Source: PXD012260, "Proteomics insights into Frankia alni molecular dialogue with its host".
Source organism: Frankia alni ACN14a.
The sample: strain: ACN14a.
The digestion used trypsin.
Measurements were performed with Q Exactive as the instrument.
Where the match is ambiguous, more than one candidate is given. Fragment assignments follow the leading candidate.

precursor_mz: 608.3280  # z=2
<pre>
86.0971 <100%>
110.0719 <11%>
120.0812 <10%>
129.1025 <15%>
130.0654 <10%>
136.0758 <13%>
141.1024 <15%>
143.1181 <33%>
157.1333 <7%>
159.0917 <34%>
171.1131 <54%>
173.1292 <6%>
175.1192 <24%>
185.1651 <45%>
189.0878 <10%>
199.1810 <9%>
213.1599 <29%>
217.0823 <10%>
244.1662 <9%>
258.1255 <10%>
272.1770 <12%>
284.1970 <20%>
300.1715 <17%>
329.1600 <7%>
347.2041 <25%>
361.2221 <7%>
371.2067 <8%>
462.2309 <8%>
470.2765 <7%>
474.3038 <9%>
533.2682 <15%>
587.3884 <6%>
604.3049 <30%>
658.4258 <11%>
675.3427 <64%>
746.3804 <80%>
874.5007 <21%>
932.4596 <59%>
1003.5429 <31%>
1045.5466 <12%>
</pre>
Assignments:
86.0971 imm(L/I)
143.1181 a2+
159.0917 imm(W)
171.1131 b2+
175.1192 y1+
185.1651 int VI-CO
213.1599 int VI
258.1255 int WA
272.1770 int IW-CO
284.1970 b3+
300.1715 int IW
329.1600 int WAA
347.2041 y3+
371.2067 int IWA
462.2309 y4+
470.2765 b4+
533.2682 y5+
604.3049 y6+
675.3427 y7+
746.3804 y8+
932.4596 y9+
1045.5466 y10+
Proposed peptides:
1. AVIWAAAADATR, firm, 99%
Formula: C54H86N16O16
Theoretical neutral mass: 1214.6408 Da
Order not fixed by the main ion series: A1-V2, A10-T11